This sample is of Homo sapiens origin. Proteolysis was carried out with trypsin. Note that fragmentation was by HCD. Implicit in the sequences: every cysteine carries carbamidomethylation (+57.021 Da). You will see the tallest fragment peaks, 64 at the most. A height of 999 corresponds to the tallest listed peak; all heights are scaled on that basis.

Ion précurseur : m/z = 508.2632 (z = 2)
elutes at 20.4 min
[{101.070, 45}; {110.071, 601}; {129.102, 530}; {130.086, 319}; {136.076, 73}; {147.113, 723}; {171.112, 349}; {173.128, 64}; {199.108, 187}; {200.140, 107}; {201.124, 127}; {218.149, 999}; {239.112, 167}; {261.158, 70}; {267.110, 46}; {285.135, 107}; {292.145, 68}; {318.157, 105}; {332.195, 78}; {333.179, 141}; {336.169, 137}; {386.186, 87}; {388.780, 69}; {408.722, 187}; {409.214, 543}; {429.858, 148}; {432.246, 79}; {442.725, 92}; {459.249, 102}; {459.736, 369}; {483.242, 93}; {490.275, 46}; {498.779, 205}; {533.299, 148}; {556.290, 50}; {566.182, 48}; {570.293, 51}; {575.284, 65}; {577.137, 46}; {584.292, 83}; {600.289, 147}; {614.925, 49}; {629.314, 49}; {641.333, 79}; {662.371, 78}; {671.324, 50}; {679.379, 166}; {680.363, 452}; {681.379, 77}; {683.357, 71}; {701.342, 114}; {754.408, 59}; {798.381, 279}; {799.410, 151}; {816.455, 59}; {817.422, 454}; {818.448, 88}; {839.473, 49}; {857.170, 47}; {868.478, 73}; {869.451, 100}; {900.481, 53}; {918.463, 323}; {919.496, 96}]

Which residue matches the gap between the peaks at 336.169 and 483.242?
Gap: 147.073 | Match: phenylalanine (F) | Residue mass: 147.068

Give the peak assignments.
147.11 y1 +K
218.15 y2 +A
333.18 y3 +N[Deamidated]
432.25 y4 +V
533.30 y5 +T
680.36 y6 +F
817.42 y7 +H
409.21 y7++
918.46 y8 +T
459.74 y8++
199.11 b2 +PT
336.17 b3 +H
483.24 b4 +F
584.29 b5 +T
683.36 b6 +V
798.38 b7 +N[Deamidated]
129.10 y1-H2O
130.09 y1-NH3
200.14 y2-H2O
201.12 y2-NH3
799.41 y7-H2O
318.16 b3-H2O
171.11 a2
556.29 a5
285.14 HF internal
386.19 THF internal
110.07 imm H

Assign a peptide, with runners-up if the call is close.
PTHFTVN[Deamidated]AK
Confidence in the match: very high

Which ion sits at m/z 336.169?
The signal at m/z 336.169 is annotated b3: the first 3 residues (PTH), charge 1+.

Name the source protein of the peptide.
Filamin-A (FLNA, P21333), residues 892 to 900.

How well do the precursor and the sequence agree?
Error -1.6 ppm vs. calculated m/z 508.2640.

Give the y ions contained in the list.
y1, y2, y3, y4, y5, y6, y7 and y8.